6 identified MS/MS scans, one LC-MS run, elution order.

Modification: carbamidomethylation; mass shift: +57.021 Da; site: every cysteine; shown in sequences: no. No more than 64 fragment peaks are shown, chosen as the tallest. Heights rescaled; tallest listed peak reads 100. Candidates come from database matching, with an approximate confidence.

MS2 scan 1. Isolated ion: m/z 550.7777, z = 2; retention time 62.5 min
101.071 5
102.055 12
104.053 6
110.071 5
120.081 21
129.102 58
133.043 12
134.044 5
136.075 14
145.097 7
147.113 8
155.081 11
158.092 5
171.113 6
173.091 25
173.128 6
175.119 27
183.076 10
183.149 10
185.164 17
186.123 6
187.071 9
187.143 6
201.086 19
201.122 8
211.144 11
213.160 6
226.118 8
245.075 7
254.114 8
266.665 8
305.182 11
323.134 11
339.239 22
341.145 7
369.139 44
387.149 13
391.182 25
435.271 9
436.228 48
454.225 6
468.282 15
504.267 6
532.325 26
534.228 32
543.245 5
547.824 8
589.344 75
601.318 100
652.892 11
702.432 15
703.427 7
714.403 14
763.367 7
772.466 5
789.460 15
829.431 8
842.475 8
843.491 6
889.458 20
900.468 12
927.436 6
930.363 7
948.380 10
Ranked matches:
1. EAADIPLKED | 0.99
Chemical formula: C47H77N11O19
Precursor mass error: +1.0 ppm
Precursor neutral mass: 1099.541 Da
Order not fixed by the main ion series: E1-A2, K8-E9
Annotation: a(1) (102.055); y(1) (134.044); a(2) (173.091); b(2)-H2O (183.076); b(2) (201.086); y(2)-H2O (245.075); b(3)-H2O (254.114); PLK internal (339.239); b(4)-H2O (369.139); b(4) (387.149); y(3) (391.182); PLKE internal (468.282); y(4) (504.267); y(5) (601.318); y(6) (714.403); y(7) (829.431); y(8) (900.468)
Further peaks fit a co-eluting peptide: AKDNNASCSIGPFIR, 3+, precursor 550.61. Ions: y(1) (175.119); y(3) (435.271); y(4) (532.325); y(5) (589.344); y(6) (702.432); y(7) (789.460); b(9) (948.380)

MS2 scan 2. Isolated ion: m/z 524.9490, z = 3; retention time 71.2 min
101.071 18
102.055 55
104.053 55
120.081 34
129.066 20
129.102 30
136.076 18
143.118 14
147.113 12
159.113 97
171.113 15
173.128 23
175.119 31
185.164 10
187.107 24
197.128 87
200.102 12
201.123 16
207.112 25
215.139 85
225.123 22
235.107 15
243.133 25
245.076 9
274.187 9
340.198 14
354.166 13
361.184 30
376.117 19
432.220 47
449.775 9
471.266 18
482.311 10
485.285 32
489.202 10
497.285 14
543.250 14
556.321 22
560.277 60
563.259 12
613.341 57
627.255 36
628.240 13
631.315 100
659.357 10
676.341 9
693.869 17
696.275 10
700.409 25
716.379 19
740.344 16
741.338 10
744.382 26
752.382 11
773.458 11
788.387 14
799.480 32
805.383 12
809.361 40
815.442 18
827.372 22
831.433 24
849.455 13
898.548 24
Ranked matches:
1. SVMDEIVVTKPQAR | 0.90
Chemical formula: C67H117N19O22S
Precursor mass error: -5.7 ppm
Precursor neutral mass: 1571.825 Da
Order not fixed by the main ion series: S1-V2, M3-I6, T9-K10, P11-A13
Annotation: imm(Q) (101.071); imm(E) (102.055); imm(M) (104.053); a(2) (159.113); y(1) (175.119); b(2) (187.107); MDE internal (376.117); y(8)++ (449.775); y(4) (471.266); MDEI internal (489.202); y(12)++ (693.869); y(6) (700.409); y(7) (799.480); y(8) (898.548)
Further peaks fit a co-eluting peptide: GHM(+15.99)DGLLSIAQAGER, 3+, precursor 524.26. Ions: y(3) (361.184); y(4) (432.220); y(5) (560.277); b(6) (627.255); y(6) (631.315); b(7) (740.344); b(8) (827.372); y(8) (831.433)

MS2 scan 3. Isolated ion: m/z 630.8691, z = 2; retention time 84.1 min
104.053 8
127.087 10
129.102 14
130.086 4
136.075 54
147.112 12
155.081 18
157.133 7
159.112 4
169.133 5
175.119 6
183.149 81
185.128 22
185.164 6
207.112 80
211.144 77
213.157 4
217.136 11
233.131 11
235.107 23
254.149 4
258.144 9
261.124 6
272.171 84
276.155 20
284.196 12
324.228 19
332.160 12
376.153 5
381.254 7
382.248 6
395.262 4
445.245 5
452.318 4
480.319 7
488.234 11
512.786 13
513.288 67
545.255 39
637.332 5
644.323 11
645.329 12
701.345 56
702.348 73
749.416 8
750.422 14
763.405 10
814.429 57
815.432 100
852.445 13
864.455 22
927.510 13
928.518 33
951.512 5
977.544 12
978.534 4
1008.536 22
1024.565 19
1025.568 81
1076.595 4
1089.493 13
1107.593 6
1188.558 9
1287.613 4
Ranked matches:
1. IAVLTGGNFVAAK | 0.90
Chemical formula: C58H97N15O16
Precursor mass error: -0.1 ppm
Precursor neutral mass: 1259.724 Da
Order not fixed by the main ion series: I1-A2, G6-A12
Annotation: y(1)-H2O (129.102); y(1)-NH3 (130.086); y(1) (147.112); a(2) (157.133); b(2) (185.128); b(3) (284.196); b(5)-H2O (480.319); y(8) (763.405); y(9) (864.455); y(10) (977.544); b(11)-H2O (1025.568)
Further peaks fit a co-eluting peptide: AYPLLGVGPDEK, 2+, precursor 629.84. Ions: b(2) (235.107); y(2) (276.155); b(3) (332.160); b(4) (445.245); y(4) (488.234); y(5) (545.255); y(6) (644.323); y(7) (701.345); y(8) (814.429); y(9) (927.510); y(10) (1024.565)

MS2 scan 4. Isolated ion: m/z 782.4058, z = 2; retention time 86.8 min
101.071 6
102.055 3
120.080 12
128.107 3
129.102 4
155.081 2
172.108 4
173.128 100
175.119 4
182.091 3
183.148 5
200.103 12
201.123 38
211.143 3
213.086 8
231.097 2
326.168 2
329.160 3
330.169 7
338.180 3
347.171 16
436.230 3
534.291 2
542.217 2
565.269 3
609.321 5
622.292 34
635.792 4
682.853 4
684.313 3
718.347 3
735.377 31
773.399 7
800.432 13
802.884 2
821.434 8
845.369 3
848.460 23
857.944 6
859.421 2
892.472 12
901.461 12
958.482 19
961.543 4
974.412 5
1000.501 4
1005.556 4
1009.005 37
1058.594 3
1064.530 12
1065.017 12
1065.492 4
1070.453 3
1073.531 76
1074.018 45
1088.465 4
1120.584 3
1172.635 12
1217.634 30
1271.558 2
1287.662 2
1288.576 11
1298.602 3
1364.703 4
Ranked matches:
1. QAFPDIASTVNTATK | 0.99
Chemical formula: C68H110N18O24
Precursor mass error: +1.9 ppm
Precursor neutral mass: 1562.797 Da
Order not fixed by the main ion series: Q1-A2, S8-V10, N11-K15
Annotation: a(1) (101.071); imm(F) (120.080); y(1)-H2O (129.102); a(2) (172.108); b(2)-H2O (182.091); b(2) (200.103); b(3)-H2O (329.160); b(3) (347.171); y(5) (534.291); y(12)++ (609.321); y(13)++ (682.853); prec-H2O++ (773.399); y(8) (821.434); y(9) (892.472); y(10) (1005.556); y(11) (1120.584); y(12) (1217.634); y(13) (1364.703)
Further peaks fit a co-eluting peptide: TVETNSDGRVDGGPILIGENFR, 3+, precursor 782.73. Ions: y(1) (175.119); b(2) (201.123); y(3) (436.230); y(4) (565.269); y(5) (622.292); y(6) (735.377); y(7) (848.460); y(8) (961.543); y(9) (1058.594); y(11) (1172.635); y(12) (1287.662); b(13) (1288.576)

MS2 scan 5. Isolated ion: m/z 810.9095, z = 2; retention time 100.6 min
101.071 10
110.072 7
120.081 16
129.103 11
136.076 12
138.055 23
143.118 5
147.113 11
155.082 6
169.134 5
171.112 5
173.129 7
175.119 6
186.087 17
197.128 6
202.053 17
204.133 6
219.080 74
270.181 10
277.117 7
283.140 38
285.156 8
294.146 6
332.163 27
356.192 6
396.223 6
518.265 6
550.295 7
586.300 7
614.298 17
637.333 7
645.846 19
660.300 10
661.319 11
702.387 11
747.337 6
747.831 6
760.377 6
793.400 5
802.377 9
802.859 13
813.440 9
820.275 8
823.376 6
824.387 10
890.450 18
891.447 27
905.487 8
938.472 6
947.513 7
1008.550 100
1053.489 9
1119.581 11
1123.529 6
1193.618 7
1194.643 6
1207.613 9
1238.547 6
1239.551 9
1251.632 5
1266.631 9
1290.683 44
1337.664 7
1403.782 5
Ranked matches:
1. ANVAFDIPQFNGTAR | 0.90
Chemical formula: C72H109N21O22
Precursor mass error: -0.7 ppm
Precursor neutral mass: 1619.804 Da
Order not fixed by the main ion series: A1-N2, F5-I7, Q9-F10, N11-A14
Annotation: imm(Q) (101.071); imm(F) (120.081); y(1) (175.119); b(2) (186.087); b(3) (285.156); b(4) (356.192); y(5) (518.265); y(7) (793.400); y(8) (890.450); b(9)-H2O (938.472)
Further peaks fit a co-eluting peptide: AM(+15.99)LPGQPVGGGFFTVK, 2+, precursor 811.42. Ions: y(1) (147.113); b(2) (219.080); b(3) (332.163); b(6) (614.298); y(10) (1008.550); y(13) (1290.683)

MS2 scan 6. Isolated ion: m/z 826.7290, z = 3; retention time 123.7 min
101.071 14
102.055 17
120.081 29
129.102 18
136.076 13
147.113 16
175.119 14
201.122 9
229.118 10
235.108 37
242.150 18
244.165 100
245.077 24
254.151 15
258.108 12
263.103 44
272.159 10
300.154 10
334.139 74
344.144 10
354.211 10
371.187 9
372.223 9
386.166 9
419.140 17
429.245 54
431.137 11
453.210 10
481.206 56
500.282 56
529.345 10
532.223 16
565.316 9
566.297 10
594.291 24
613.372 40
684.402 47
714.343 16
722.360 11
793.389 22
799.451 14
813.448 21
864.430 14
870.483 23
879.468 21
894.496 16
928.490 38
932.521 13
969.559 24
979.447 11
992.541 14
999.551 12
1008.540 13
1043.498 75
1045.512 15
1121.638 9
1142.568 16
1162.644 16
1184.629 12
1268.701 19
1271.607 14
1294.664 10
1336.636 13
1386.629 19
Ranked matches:
1. DFAFIQAADLDEVDDEALAGQPK | 0.99
Chemical formula: C109H164N26O40
Precursor mass error: +2.2 ppm
Precursor neutral mass: 2477.165 Da
Order not fixed by the main ion series: D1-F2
Annotation: imm(Q) (101.071); imm(E) (102.055); imm(F) (120.081); y(1)-H2O (129.102); y(1) (147.113); DL internal (229.118); a(2) (235.108); IQ internal (242.150); y(2) (244.165); DE internal (245.077); AAD internal (258.108); b(2) (263.103); ADL internal (300.154); b(3) (334.139); DLD internal (344.144); y(3)-H2O (354.211); y(3) (372.223); QAAD internal (386.166); y(4) (429.245); a(4) (453.210); b(4) (481.206); y(5) (500.282); a(5) (566.297); b(5) (594.291); y(6) (613.372); y(7) (684.402); b(6) (722.360); b(7) (793.389); y(8) (813.448); b(8) (864.430); b(9) (979.447); y(10) (1043.498); y(11) (1142.568); y(12) (1271.607); y(13) (1386.629)
Further peaks fit a co-eluting peptide: ISALGELVAPLEEIAK, 2+, precursor 826.98. Ions: b(2) (201.122); b(3) (272.159); y(7) (799.451); y(9) (969.559); y(12) (1268.701)

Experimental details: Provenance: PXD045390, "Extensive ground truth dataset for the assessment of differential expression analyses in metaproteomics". Proteolytic enzyme: trypsin. Instrument = Orbitrap Exploris 480; fragmentation = HCD.